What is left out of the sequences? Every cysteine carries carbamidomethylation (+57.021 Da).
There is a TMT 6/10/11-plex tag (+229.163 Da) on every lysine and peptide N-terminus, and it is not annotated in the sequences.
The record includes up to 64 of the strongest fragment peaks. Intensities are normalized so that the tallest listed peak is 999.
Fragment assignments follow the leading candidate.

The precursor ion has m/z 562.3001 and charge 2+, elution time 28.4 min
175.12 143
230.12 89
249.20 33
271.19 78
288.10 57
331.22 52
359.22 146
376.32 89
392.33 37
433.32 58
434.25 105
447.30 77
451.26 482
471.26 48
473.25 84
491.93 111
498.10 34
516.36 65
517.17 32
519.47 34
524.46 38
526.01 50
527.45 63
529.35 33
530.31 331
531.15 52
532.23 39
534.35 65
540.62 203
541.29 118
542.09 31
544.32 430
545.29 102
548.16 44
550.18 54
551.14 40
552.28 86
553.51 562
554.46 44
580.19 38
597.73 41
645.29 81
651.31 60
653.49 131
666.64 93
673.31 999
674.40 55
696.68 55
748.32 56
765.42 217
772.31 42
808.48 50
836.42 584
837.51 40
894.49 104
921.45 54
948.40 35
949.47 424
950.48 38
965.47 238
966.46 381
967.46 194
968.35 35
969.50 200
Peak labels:
mz,ion
175.12,y1
288.10,y2
451.26,y3
651.31,y5
765.42,y6
359.22,b1
473.25,b2
544.32,b3
673.31,b4
836.42,b5
949.47,b6
271.19,y2-NH3
433.32,y3-H2O
434.25,y3-NH3
748.32,y6-NH3
331.22,a1
516.36,a3
921.45,a6
553.51,p-H2O^2
545.29,b3 isotope
674.40,b4 isotope
837.51,b5 isotope
950.48,b6 isotope
Best match: ENAEYLR
Match confidence: very high, 99%
Molecular formula: C46[13C]4H79N12[15N]O16 | Theoretical neutral mass: 1122.5872 Da | Bonds covered: 6 of 6

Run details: The specimen is from Homo sapiens. Sample details: fraction: 5. The digest was prepared with trypsin. MS/MS on Orbitrap Fusion Lumos, fragmentation by CID. Fragment tolerance: 0.5 m/z.